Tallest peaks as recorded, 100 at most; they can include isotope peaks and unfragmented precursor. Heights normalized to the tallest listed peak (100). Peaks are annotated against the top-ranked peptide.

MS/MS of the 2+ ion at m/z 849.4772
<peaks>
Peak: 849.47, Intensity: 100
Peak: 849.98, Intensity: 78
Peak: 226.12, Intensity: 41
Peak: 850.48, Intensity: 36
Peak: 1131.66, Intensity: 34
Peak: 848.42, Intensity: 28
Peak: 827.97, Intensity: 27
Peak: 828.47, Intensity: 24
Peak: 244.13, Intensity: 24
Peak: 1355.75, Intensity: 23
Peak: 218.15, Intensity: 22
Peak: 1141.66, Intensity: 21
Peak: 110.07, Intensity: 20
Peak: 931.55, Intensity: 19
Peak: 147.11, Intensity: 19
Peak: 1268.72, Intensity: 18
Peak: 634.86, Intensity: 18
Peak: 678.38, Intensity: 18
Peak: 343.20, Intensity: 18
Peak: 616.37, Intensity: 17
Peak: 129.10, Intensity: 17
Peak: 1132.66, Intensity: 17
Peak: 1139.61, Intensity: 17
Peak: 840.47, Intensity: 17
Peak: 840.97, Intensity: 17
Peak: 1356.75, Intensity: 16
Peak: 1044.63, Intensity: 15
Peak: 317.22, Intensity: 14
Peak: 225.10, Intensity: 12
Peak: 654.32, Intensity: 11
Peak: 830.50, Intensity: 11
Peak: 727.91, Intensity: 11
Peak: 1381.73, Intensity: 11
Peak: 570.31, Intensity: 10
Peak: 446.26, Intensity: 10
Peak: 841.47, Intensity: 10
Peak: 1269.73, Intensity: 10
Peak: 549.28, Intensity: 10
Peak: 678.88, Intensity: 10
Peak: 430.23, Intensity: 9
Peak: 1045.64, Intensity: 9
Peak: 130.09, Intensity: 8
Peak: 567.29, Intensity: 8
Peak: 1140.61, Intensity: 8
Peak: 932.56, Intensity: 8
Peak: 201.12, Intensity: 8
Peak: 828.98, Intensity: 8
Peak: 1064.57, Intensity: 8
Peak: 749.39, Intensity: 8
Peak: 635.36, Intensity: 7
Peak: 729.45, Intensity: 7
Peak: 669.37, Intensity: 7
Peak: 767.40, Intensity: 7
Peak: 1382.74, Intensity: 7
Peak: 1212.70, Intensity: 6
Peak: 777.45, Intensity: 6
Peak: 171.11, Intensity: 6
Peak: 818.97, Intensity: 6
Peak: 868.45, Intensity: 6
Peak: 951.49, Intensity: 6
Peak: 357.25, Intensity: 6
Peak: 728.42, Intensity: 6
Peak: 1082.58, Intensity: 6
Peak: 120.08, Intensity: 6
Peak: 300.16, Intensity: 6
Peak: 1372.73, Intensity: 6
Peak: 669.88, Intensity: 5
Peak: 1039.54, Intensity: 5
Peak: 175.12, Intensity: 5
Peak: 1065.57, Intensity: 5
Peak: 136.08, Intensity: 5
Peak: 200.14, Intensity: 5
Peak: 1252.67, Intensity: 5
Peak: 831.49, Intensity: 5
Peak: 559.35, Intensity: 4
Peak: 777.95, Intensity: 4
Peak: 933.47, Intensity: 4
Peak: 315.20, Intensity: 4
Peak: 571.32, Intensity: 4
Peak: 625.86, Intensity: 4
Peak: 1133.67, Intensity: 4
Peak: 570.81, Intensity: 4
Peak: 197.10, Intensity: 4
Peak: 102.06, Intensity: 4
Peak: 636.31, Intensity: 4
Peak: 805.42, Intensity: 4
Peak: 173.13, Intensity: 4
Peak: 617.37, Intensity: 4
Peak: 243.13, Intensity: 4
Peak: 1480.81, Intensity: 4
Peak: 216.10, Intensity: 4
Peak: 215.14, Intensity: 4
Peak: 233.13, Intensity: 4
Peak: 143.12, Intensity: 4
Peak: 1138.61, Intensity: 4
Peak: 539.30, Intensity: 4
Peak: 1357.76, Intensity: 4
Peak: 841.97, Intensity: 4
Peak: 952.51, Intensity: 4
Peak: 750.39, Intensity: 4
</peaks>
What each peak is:
imm E 102.06
imm H 110.07
y1-18 129.10
y1-17 130.09
int. LG-28 143.12
y1 147.11
int. LG 171.11
int. SH-28 197.10
y2-18 200.14
y2-17 201.12
int. LT 215.14
y2 218.15
int. SH 225.10
b2-18 226.12
int. LE 243.13
b2 244.13
int. GLE 300.16
a3 315.20
y3 317.22
b3 343.20
b4 430.23
y4 446.26
a5 539.30
b5-18 549.28
y5 559.35
b5 567.29
b11(2+) 570.31
b11(2+) M+1 570.81
y6 616.37
y6 M+1 617.37
y12-18(2+) 625.86
y12(2+) 634.86
y12(2+) M+1 635.36
b6-18 636.31
b6 654.32
y13-18(2+) 669.37
y13-18(2+) M+1 669.88
y13(2+) 678.38
y13(2+) M+1 678.88
y14(2+) 727.91
y14(2+) M+1 728.42
y7 729.45
b7-18 749.39
b7-18 M+1 750.39
b7 767.40
y15(2+) 777.45
y15(2+) M+1 777.95
y8 830.50
prec-18(2+) 840.47
prec-18(2+) M+1 840.97
prec-18(2+) M+2 841.47
prec-18(2+) M+3 841.97
prec(2+) 849.47
prec(2+) M+1 849.98
prec(2+) M+2 850.48
b8 868.45
y9 931.55
y9 M+1 932.56
b9-18 951.49
y10 1044.63
y10 M+1 1045.64
b10-18 1064.57
b10 1082.58
y11 1131.66
y11 M+1 1132.66
y11 M+2 1133.67
b11 1139.61
b11 M+1 1140.61
y12 1268.72
y12 M+1 1269.73
y13 1355.75
y13 M+1 1356.75
y13 M+2 1357.76
b13 1381.73
b13 M+1 1382.74
b14 1480.81
Peptide call: (carb)-TVVSHSLTTLGLEVAK
Confidence: confident, 99%
PTMs: carbamylation on the N-terminus; Chemical formula: C74H128N20O25; Intensity explained: 83%; Observed mass: 1696.940 Da

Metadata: Species: Homo sapiens. The sample: material: cell line; strain: SNU119. The digestion used trypsin. Dissociation method: HCD.